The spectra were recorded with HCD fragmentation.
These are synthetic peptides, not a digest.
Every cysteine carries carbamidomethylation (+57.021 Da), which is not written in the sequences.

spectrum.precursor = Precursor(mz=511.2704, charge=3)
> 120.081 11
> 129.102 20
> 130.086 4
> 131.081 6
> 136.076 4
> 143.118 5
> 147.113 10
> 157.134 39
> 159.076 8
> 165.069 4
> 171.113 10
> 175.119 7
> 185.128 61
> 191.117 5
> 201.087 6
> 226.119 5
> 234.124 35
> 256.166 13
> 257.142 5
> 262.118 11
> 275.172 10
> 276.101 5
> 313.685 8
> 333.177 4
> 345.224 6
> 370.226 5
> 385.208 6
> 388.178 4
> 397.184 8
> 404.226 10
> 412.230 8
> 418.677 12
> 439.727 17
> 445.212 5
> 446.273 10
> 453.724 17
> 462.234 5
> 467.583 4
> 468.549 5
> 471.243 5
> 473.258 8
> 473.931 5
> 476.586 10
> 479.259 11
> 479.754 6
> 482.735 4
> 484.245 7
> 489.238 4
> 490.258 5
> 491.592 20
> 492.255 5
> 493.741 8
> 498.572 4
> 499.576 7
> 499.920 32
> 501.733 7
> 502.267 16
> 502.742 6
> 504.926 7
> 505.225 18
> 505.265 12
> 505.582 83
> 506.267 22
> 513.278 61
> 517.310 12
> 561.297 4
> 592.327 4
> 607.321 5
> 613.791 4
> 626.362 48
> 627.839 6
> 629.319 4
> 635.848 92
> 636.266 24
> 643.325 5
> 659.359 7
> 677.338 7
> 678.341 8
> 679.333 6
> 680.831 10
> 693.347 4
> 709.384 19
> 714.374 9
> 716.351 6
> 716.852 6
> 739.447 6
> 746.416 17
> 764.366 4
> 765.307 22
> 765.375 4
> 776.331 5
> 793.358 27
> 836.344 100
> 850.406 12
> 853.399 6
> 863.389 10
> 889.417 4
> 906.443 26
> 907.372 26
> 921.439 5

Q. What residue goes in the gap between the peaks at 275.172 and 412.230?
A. The gap amounts to 137.058; the matching residue is histidine (H) at residue mass 137.059.

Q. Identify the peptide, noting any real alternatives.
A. NFSRSSNLITHQK
P(correct): 0.99

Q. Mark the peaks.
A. 635.848 is y_11(2+) | 513.278 is y_4 | 626.362 is y_5 | 234.124 is a_2 | 793.358 is b_7 | 906.443 is b_8 | 129.102 is y_1-18 | 709.384 is y_12(2+) | 453.724 is b_8(2+) | 505.265 is prec-18(3+) | 120.081 is immonium F | 262.118 is b_2 | 147.113 is y_1 | 275.172 is y_2 | 412.230 is y_3 | 397.184 is b_7(2+) | 473.258 is y_12(3+) | 313.685 is y_5(2+) | 739.447 is y_6 | 776.331 is b_7-17 | 370.226 is y_6(2+) | 257.142 is y_4(2+) | 445.212 is b_8-17(2+) | 629.319 is b_11(2+) | 693.347 is b_12(2+) | 388.178 is b_7-18(2+) | 889.417 is b_8-17 | 592.327 is y_10(2+) | 130.086 is y_1-17
Further peaks fit a co-eluting peptide: GKEFSQSSCLQTR (3+), giving 175.119 is y_1 | 404.226 is y_3 | 462.234 is b_4 | 517.310 is y_4 | 677.338 is y_5 | 764.366 is y_6